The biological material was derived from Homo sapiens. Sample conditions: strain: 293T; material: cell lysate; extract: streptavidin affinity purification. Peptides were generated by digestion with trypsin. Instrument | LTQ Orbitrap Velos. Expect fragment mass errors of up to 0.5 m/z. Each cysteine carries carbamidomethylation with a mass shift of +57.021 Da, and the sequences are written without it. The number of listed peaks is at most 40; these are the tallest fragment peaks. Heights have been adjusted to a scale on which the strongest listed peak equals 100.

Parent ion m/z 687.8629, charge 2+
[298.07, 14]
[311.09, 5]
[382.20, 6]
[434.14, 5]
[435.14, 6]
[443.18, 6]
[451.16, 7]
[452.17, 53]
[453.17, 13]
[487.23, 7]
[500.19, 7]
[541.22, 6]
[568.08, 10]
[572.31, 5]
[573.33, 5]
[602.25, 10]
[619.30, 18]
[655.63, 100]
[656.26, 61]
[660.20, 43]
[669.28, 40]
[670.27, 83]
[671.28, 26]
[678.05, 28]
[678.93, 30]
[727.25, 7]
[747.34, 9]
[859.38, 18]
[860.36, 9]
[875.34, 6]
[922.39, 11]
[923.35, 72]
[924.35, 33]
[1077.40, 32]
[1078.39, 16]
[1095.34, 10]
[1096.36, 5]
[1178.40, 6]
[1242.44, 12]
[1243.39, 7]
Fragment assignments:
298.07: y2
500.19: y4
727.25: y6
923.35: y8
1095.34: y10
1242.44: y11
452.17: b4
747.34: b7
875.34: b8
1077.40: b10
434.14: b4-H2O
435.14: b4-NH3
678.93: prec-H2O++
453.17: b4 isotope
924.35: y8 isotope
1096.36: y10 isotope
1243.39: y11 isotope
Candidate sequences:
1. K(+4)FGDPVVQSDM(ox)K(+4) [0.99]
PTMs: a SILAC label on K1, oxidation on M11 and a SILAC label on K12
Elemental formula: C59H87[2H]8N15O20S
Theoretical neutral mass: 1373.7101 Da
Precursor error: +0.9 ppm
Share of listed intensity explained: 38%
Species: Homo sapiens